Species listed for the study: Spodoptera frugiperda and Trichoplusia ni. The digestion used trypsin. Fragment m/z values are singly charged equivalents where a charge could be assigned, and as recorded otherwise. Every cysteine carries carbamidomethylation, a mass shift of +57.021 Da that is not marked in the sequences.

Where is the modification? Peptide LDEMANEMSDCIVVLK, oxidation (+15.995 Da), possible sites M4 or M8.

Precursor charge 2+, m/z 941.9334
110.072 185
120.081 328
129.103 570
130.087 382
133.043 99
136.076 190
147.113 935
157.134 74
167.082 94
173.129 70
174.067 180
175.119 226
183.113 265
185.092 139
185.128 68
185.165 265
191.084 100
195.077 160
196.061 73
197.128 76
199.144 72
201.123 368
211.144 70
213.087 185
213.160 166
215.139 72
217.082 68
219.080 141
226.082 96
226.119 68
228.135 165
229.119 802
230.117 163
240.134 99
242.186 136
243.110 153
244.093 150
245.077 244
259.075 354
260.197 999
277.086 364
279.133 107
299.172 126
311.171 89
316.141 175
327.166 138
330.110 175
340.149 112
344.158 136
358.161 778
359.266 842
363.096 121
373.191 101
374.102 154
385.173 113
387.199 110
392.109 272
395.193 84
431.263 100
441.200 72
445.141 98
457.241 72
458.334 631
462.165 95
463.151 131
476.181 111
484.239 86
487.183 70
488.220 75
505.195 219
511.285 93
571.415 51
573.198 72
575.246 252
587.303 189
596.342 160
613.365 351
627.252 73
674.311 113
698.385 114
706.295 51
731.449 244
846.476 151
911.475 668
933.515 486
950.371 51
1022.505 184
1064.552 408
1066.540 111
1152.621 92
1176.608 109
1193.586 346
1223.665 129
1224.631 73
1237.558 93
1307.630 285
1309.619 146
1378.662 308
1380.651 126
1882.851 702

Checked against y9 at 1064.552, y10 at 1193.586 and y12 at 1378.662: M4 fits, no fit for M8. It is on M4, making the peptide LDEM[Oxidation]ANEMSDCIVVLK.

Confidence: confident
Identified fragments: y1-H2O (129.10) | y1-NH3 (130.09) | C(cam) immonium (133.04) | y1 (147.11) | internal IV-CO (185.17) | internal M[Oxidation]A-CO (191.08) | internal VV (199.14) | a2 (201.12) | internal IV (213.16) | internal DE-CO (217.08) | internal M[Oxidation]A (219.08) | internal NE-H2O (226.08) | b2 (229.12) | y2-H2O (242.19) | internal NE (244.09) | internal DE (245.08) | internal EM[Oxidation]-H2O (259.08) | y2 (260.20) | internal EM[Oxidation] (277.09) | b3-H2O (340.15) | b3 (358.16) | y3 (359.27) | internal SDC (363.10) | internal CIV (373.19) | internal DEM[Oxidation]-H2O (374.10) | internal DEM[Oxidation] (392.11) | b4-CH4SO (441.20) | y4 (458.33) | internal EM[Oxidation]AN (462.17) | internal DEM[Oxidation]A (463.15) | internal SDCI (476.18) | b4-H2O (487.18) | internal DCIV (488.22) | b4 (505.20) | y5 (571.42) | y6 (731.45) | y7 (846.48) | y8 (933.52) | y9 (1064.55) | y10 (1193.59) | y11 (1307.63) | y12 (1378.66) | precursor (1882.85)